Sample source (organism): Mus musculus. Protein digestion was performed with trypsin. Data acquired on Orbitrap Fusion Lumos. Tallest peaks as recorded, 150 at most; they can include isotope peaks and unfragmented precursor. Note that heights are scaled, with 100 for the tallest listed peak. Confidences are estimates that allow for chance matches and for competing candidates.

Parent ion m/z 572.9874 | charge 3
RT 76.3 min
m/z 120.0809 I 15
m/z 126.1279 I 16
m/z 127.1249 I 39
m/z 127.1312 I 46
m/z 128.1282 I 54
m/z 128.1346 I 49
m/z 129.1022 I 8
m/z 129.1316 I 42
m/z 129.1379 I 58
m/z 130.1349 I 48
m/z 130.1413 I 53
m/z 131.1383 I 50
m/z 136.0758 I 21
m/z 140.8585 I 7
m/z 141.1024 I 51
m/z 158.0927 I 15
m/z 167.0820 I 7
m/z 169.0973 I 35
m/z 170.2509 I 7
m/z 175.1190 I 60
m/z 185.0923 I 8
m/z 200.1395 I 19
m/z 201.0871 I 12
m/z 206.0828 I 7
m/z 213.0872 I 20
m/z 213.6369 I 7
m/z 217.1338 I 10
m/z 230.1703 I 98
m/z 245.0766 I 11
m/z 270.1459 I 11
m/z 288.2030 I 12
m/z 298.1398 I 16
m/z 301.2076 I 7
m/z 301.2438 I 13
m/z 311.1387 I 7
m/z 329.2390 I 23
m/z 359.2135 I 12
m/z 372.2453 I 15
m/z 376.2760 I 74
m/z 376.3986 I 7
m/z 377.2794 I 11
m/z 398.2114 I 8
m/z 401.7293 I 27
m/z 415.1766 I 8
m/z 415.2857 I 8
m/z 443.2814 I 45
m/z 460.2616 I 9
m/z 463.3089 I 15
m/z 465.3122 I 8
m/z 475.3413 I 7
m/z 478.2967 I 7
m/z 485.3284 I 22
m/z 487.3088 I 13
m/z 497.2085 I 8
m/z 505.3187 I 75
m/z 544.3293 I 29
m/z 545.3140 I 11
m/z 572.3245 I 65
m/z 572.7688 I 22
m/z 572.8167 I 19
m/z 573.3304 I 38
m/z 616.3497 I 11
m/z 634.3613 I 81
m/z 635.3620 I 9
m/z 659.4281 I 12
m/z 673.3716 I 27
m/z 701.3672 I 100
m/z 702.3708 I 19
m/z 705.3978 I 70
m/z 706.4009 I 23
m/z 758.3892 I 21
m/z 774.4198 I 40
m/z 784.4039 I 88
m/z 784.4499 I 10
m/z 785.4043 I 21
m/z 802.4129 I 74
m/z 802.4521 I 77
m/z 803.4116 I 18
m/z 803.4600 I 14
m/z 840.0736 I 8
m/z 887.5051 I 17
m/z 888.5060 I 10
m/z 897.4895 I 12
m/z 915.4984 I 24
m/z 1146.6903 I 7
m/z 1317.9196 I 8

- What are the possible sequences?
  (tmt)-VNEETLPAEEK(tmt) [0.99]

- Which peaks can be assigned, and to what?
  701.3672 is b4, 230.1703 is tag ion, 784.4039 is b5-H2O, 634.3613 is y3, 802.4521 is y5, 505.3187 is y2, 376.2760 is y1, 802.4129 is b5, 705.3978 is y4, 129.1379 is reporter, 128.1282 is reporter, 130.1413 is reporter, 141.1024 is internal PA-CO, 131.1383 is reporter, 128.1346 is reporter, 130.1349 is reporter, 127.1312 is reporter, 443.2814 is b2, 129.1316 is reporter, 774.4198 is a5, 127.1249 is reporter, 169.0973 is internal PA, 544.3293 is a3, 401.7293 is y5++, 673.3716 is a4, 915.4984 is b6, 706.4009 is y4 M+1, 329.2390 is b1, 785.4043 is b5-H2O M+1, 702.3708 is b4 M+1, 803.4116 is b5 M+1, 887.5051 is a6, 298.1398 is internal PAE, 126.1279 is reporter, 803.4600 is y5 M+1, 301.2438 is a1, 487.3088 is y2-H2O, 201.0871 is internal AE, 897.4895 is b6-H2O, 377.2794 is y1 M+1, 616.3497 is y3-H2O, 888.5060 is a6 M+1, 635.3620 is y3 M+1, 415.2857 is a2